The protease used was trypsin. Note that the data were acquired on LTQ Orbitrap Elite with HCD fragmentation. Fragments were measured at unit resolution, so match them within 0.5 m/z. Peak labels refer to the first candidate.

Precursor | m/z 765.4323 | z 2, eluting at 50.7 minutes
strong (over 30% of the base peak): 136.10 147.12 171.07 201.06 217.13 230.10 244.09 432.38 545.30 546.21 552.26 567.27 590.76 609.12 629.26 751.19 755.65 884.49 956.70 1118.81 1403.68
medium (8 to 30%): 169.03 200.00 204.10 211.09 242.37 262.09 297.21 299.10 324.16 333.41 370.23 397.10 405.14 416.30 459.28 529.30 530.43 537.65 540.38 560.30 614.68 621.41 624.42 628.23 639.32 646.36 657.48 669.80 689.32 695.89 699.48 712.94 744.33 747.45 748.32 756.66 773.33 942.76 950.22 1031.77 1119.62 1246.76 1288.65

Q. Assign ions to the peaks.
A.
147.12,y1
171.07,b2
204.10,y2
432.38,y4
545.30,y5
560.30,y10^2
629.26,b6-NH3
646.36,b6
747.45,a7
884.49,y8
1118.81,y10
1119.62,y10 13C
1246.76,y11

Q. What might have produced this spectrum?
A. LGIQSFEPLLVEGK
Assignment confidence: 99%

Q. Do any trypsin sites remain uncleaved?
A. No missed sites.

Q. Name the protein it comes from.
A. DNA-directed RNA polymerase subunit beta' (rpoC, Q727C6, Nitratidesulfovibrio vulgaris), residues 438 to 451.

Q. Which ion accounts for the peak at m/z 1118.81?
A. m/z 1118.81 is due to y10, that is, the last 10 residues (SFEPLLVEGK), charge 1+.